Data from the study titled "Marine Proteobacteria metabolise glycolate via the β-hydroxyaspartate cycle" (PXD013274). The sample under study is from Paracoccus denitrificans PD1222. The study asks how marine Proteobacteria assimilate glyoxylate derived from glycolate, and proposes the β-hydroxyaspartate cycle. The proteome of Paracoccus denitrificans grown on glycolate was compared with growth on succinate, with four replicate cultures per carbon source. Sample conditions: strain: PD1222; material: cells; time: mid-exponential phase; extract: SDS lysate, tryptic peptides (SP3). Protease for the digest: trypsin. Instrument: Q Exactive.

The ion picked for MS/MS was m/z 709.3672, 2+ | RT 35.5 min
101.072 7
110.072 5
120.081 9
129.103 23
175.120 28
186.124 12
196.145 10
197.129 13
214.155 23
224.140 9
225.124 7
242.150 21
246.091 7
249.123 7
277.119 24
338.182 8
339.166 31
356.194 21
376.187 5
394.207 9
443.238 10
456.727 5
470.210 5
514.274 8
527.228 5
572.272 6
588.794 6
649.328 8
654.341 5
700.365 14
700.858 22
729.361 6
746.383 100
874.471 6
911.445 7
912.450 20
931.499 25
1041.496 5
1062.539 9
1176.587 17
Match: QLNMGKPPVYDR
ID confidence: 99%
Intensity explained: 74%; Measured neutral mass: 1416.720 Da; Order taken from the database: Q1-L2, P8-D11
Labelled peaks: 175.120 -> y1; 649.328 -> y5; 746.383 -> y6; 874.471 -> y7; 931.499 -> y8; 1062.539 -> y9; 1176.587 -> y10; 588.794 -> y10(2+); 242.150 -> b2; 356.194 -> b3; 729.361 -> y6-17; 224.140 -> b2-18; 225.124 -> b2-17; 338.182 -> b3-18; 339.166 -> b3-17; 470.210 -> b4-17; 527.228 -> b5-17; 654.341 -> b6-18; 101.072 -> a1; 214.155 -> a2; 700.365 -> prec-18(2+); 700.858 -> prec-17(2+); 186.124 -> internal-GK; 197.129 -> internal-PV; 246.091 -> internal-NM; 572.272 -> internal-PPVYD
Another precursor seems to contribute: FEVEPYHAPNGR, 2+, precursor 708.34. Ions: 277.119 -> b2; 376.187 -> b3; 443.238 -> y4; 514.274 -> y5; 911.445 -> y8